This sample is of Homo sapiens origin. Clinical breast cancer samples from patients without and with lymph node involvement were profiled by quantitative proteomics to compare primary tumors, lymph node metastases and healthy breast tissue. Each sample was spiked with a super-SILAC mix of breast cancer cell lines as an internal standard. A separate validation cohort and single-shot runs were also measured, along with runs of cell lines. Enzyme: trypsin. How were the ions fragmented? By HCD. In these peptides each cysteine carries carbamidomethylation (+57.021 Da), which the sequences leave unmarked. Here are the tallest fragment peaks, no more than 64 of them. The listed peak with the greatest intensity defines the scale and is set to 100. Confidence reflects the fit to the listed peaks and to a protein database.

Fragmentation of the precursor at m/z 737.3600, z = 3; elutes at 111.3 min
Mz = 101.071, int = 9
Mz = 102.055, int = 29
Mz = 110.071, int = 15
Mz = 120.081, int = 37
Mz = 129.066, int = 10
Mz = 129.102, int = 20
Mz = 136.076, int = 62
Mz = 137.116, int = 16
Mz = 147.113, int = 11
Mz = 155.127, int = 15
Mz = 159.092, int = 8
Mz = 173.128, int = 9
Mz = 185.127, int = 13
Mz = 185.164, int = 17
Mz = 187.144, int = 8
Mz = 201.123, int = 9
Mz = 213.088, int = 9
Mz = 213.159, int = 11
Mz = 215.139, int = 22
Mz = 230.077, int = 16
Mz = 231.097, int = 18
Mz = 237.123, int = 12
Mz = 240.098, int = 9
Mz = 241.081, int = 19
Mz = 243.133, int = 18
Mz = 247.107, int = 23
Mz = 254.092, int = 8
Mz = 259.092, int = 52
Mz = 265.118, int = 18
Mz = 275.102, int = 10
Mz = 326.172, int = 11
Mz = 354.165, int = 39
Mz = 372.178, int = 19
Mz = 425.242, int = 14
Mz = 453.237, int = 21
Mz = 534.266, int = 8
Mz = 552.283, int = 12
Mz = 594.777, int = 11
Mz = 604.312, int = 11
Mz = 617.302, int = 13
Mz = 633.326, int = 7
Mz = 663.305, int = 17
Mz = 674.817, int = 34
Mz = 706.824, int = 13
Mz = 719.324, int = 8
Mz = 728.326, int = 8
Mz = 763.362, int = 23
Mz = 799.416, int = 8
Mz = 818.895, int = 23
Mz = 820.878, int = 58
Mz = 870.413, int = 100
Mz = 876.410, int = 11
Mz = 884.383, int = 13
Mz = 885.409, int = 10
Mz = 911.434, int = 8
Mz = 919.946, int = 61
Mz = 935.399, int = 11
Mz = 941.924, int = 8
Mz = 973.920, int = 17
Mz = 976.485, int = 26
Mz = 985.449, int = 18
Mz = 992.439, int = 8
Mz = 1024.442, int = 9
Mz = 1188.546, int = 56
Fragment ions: 604.312 -> y5; 719.324 -> y6; 935.399 -> y8; 1188.546 -> y11; 594.777 -> y11(2+); 663.305 -> y12(2+); 706.824 -> y13(2+); 763.362 -> y14(2+); 820.878 -> y15(2+); 870.413 -> y16(2+); 919.946 -> y17(2+); 976.485 -> y18(2+); 259.092 -> b2; 372.178 -> b3; 911.434 -> y17-NH3(2+); 241.081 -> b2-H2O; 354.165 -> b3-H2O; 453.237 -> b4-H2O; 102.055 -> a1; 231.097 -> a2; 173.128 -> internal LS-CO; 185.164 -> internal IV-CO; 201.123 -> internal LS; 213.159 -> internal IV; 215.139 -> internal Q(deam)I-CO; 243.133 -> internal Q(deam)I; 101.071 -> imm(Q); 110.071 -> imm(H)
What it could be:
1. EQ(deam)IVVDLSHPGVSEDDQVSR, 99%
PTMs: deamidation on Q2
Mass error: +3.8 ppm
Explained intensity: 57%
Bond coverage: 11 of 19
Neutral mass: 2209.058 Da
Residues whose order the peaks leave open: E1-Q2, P10-V12, S13-E14, D16-R20